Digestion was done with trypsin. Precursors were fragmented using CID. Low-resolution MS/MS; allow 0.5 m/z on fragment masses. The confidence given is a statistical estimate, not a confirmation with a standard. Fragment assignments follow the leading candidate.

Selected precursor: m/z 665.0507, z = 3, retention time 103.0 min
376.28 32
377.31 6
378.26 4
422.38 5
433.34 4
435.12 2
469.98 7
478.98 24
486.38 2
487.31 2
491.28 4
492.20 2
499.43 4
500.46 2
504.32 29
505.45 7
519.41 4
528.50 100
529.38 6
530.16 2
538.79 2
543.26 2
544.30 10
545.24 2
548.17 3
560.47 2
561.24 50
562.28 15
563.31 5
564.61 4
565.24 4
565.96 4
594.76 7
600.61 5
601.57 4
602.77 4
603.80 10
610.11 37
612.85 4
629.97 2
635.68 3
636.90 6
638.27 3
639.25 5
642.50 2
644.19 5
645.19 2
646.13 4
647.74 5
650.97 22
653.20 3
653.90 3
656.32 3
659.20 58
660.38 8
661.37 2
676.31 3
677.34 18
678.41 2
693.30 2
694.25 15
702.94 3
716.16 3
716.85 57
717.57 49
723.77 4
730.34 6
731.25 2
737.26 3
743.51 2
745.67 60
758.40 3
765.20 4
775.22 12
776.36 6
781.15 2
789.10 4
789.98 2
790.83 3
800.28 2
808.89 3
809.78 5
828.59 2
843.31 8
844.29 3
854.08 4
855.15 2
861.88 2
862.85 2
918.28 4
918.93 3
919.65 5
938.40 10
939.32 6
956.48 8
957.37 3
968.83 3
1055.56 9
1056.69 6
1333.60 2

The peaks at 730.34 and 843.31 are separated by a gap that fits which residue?
A residue mass of 113.08, that of leucine or isoleucine (L/I), matches the observed gap of 112.97.

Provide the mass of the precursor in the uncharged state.
1992.130 Da. Working: subtract the proton mass 1.00728 from the m/z, then multiply by 3.

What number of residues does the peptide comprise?
Its length is 14 residues.

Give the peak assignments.
y(1) = 376.28; y(2) = 504.32; y(3) = 561.24; y(4) = 660.38; y(5) = 775.22; y(6) = 938.40; b(5) = 730.34; b(6) = 843.31; b(7) = 956.48; b(7) 2+ = 478.98; b(8) = 1055.56; b(8) 2+ = 528.50; b(9) 2+ = 610.11; b(10) = 1333.60; b(11) 2+ = 716.85; b(12) 2+ = 745.67; y(3)-NH3 = 544.30; y(5)-NH3 = 758.40; p-H2O 3+ = 659.20; y(1) isotope = 377.31; y(2) isotope = 505.45; y(3)-NH3 isotope = 545.24; y(3) isotope = 562.28; y(4) isotope = 661.37; b(5) isotope = 731.25; y(5) isotope = 776.36; b(6) isotope = 844.29; y(6) isotope = 939.32; b(7) isotope = 957.37; b(8) isotope = 1056.69

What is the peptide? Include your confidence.
(+229.16)-DTQGVILVYDVGQK(+229.16) - confident, 99%

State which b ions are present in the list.
b5, b6, b7, b8, b9, b10, b11 and b12.

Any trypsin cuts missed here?
Missed sites: 0.

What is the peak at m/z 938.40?
m/z 938.40, ion y(6), the last 6 residues (YDVGQK), charge 1+.